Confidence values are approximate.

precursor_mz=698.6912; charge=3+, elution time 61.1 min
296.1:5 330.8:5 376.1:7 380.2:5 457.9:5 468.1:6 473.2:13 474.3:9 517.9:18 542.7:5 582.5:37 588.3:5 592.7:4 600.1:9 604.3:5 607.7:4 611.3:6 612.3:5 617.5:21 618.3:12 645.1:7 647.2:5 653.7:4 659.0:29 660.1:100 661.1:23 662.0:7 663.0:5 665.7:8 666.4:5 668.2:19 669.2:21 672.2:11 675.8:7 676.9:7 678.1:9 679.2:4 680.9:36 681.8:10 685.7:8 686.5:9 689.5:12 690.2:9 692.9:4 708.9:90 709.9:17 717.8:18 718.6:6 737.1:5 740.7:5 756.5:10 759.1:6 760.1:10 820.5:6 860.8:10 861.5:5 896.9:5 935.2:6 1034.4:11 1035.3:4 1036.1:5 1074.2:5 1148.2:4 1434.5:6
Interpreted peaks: 330.8 [y5++]; 376.1 [a2]; 380.2 [y6++]; 517.9 [b8++]; 582.5 [b9++]; 604.3 [b4]; 660.1 [y5]; 661.1 [y5 isotope]; 668.2 [b11++]; 708.9 [b12-H2O++]; 717.8 [b12++]; 820.5 [b6]; 935.2 [b7]; 1034.4 [b8]; 1035.3 [b8 isotope]; 1434.5 [b12]
Best candidate: (+229.16)-SSTVSEDVEATVPM(+15.99)LQR - probable
Modified residues: a TMT 6/10/11-plex tag on the N-terminus and oxidation on M14 | Protein: Volume-regulated anion channel subunit LRRC8A (LRRC8A, Q8IWT6) | Location: 198-214 | Measured neutral mass: 2093.052 Da

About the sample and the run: Taxonomy: Homo sapiens. Experimental condition: material: cells (streptavidin-enriched proximity-labeled proteins); genotype: doxycycline-inducible AT1R-APEX overexpression; extract: biotin-streptavidin enrichment; method: TMT multiplexed labeling, Orbitrap. The peptides result from digestion with trypsin. MS/MS fragmentation: CID. MS2 resolution: low (0.5 m/z tolerance).